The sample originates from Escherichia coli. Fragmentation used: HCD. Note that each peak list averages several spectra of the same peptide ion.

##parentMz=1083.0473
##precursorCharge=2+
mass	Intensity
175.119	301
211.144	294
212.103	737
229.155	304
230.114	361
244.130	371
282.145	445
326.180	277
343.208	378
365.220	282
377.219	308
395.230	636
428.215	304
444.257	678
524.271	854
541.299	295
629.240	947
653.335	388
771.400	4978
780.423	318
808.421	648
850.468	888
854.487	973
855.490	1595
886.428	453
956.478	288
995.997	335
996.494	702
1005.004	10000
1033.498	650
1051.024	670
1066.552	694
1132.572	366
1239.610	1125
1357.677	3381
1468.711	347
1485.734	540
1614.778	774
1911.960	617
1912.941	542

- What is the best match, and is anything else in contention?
  GVPPSIEQPQVFDPTETPAR - 0.99

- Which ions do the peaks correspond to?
  - y1, 175.119
- y3, 343.208
- y4, 444.257
- y7, 771.400
- y8, 886.428
- y12, 1357.677
- y13, 1485.734
- y14, 1614.778
- y17, 1911.960
- y17^2, 956.478
- y18^2, 1005.004
- b8, 808.421
- y3-NH3, 326.180
- y13-NH3, 1468.711
- y18-H2O^2, 995.997
- y18-NH3^2, 996.494
- a8, 780.423
- internal PPS, 282.145
- internal PPSI, 395.230
- internal PPSIE, 524.271
- y17+i, 1912.941

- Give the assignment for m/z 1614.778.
  mz=1614.778; ion=y14; description=the last 14 residues (EQPQVFDPTETPAR), charge 1+

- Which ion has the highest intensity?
  The ion observed at m/z 1005.004 is y18^2. It represents the last 18 residues (PPSIEQPQVFDPTETPAR), charge 2+.

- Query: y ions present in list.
  y1, y3, y4, y7, y8, y12, y13, y14, y17 and y18.

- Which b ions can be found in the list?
  b8.